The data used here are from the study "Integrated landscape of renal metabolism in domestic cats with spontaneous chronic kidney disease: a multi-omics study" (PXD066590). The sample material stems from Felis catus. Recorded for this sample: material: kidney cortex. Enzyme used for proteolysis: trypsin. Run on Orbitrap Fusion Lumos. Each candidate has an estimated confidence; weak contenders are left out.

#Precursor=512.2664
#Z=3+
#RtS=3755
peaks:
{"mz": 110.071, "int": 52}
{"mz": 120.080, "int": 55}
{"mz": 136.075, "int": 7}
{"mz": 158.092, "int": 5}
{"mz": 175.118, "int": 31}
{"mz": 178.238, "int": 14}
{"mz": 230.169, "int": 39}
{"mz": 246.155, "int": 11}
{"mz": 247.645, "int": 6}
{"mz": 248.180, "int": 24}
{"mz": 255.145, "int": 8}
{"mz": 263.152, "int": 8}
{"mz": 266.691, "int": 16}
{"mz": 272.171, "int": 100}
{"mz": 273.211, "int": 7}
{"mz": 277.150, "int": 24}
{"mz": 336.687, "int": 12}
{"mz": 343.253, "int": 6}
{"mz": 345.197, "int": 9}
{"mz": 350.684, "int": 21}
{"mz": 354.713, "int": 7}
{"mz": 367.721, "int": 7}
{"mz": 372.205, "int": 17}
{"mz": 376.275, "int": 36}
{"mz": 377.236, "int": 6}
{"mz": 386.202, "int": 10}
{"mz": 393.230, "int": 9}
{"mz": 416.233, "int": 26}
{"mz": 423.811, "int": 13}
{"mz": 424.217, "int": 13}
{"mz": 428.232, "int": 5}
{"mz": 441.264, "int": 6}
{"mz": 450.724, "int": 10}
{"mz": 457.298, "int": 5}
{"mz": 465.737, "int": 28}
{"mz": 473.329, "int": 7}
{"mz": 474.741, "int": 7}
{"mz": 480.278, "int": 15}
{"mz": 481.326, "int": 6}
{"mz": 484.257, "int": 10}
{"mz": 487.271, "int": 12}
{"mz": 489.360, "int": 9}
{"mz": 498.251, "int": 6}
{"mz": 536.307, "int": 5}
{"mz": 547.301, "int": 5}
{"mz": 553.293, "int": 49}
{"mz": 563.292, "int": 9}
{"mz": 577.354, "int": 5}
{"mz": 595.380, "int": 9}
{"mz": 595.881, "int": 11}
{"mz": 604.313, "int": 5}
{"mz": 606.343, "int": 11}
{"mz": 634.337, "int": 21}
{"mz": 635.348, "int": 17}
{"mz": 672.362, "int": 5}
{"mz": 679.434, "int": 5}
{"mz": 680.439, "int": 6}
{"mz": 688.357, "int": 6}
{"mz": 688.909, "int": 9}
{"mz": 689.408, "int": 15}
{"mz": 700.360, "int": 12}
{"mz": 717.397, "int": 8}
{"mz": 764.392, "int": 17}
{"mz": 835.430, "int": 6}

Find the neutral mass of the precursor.
Using (m/z − 1.00728) × 3, the mass is 1533.777 Da.

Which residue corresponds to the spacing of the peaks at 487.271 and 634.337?
The match is phenylalanine (F): gap 147.066, residue mass 147.068.

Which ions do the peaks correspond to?
y1 +R = 175.12 | y2 +A = 246.16 | y5 +FLE = 635.35 | y6 +E = 764.39 | b2 +[+229.1629]-EQ = 487.27 | b3 +F = 634.34 | b4^2 +H = 386.20 | b5^2 +E = 450.72 | y1-NH3 = 158.09 | a3 = 606.34 | H immonium = 110.07 | F immonium = 120.08 | whole tag = 230.17

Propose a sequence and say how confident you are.
[+229.1629]-EQFHEFLEAR - probable, 95%

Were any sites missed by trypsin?
Count: 0.